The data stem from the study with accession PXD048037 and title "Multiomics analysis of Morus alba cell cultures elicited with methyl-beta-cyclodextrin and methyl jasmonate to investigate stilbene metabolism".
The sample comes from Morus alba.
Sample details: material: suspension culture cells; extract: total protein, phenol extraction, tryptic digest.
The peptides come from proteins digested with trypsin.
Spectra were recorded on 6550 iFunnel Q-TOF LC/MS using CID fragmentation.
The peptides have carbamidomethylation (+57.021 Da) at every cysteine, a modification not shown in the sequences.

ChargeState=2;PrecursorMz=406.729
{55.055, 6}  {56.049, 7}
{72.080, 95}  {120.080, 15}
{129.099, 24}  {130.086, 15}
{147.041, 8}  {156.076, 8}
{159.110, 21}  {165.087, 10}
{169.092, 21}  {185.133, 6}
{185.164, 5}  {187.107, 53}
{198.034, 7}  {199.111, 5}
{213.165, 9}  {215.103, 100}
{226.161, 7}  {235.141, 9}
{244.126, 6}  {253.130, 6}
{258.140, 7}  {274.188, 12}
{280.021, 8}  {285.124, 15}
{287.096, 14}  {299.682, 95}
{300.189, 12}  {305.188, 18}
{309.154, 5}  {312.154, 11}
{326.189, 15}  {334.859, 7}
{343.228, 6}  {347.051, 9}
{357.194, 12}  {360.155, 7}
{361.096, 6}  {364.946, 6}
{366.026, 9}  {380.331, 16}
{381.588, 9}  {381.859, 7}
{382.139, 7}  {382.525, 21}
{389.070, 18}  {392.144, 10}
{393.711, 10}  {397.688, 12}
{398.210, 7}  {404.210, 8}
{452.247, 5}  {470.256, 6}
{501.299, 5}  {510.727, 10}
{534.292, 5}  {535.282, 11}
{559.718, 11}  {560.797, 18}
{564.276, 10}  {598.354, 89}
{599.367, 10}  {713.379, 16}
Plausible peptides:
1. VDPTGPVK (0.95)
Modified residues: none | Calculated mass: 811.4440 Da | Share of listed intensity explained: 49% | Order not fixed by the main ion series: T4-G5, P6-K8
Peak labels:
{55.055, 6}(n/a)  {56.049, 7}(n/a)
{72.080, 95}(imm(V))  {120.080, 15}(n/a)
{129.099, 24}(n/a)  {130.086, 15}(y1-NH3)
{147.041, 8}(n/a)  {156.076, 8}(n/a)
{159.110, 21}(n/a)  {165.087, 10}(n/a)
{169.092, 21}(n/a)  {185.133, 6}(n/a)
{185.164, 5}(n/a)  {187.107, 53}(a2)
{198.034, 7}(n/a)  {199.111, 5}(n/a)
{213.165, 9}(n/a)  {215.103, 100}(b2)
{226.161, 7}(n/a)  {235.141, 9}(n/a)
{244.126, 6}(n/a)  {253.130, 6}(n/a)
{258.140, 7}(n/a)  {274.188, 12}(n/a)
{280.021, 8}(n/a)  {285.124, 15}(n/a)
{287.096, 14}(n/a)  {299.682, 95}(y6++)
{300.189, 12}(n/a)  {305.188, 18}(n/a)
{309.154, 5}(n/a)  {312.154, 11}(b3)
{326.189, 15}(n/a)  {334.859, 7}(n/a)
{343.228, 6}(y3)  {347.051, 9}(n/a)
{357.194, 12}(y7++)  {360.155, 7}(n/a)
{361.096, 6}(n/a)  {364.946, 6}(n/a)
{366.026, 9}(n/a)  {380.331, 16}(n/a)
{381.588, 9}(n/a)  {381.859, 7}(n/a)
{382.139, 7}(n/a)  {382.525, 21}(n/a)
{389.070, 18}(n/a)  {392.144, 10}(n/a)
{393.711, 10}(n/a)  {397.688, 12}(n/a)
{398.210, 7}(p-NH3++)  {404.210, 8}(n/a)
{452.247, 5}(int. PTGPV)  {470.256, 6}(n/a)
{501.299, 5}(y5)  {510.727, 10}(n/a)
{534.292, 5}(n/a)  {535.282, 11}(n/a)
{559.718, 11}(n/a)  {560.797, 18}(n/a)
{564.276, 10}(n/a)  {598.354, 89}(y6)
{599.367, 10}(n/a)  {713.379, 16}(y7)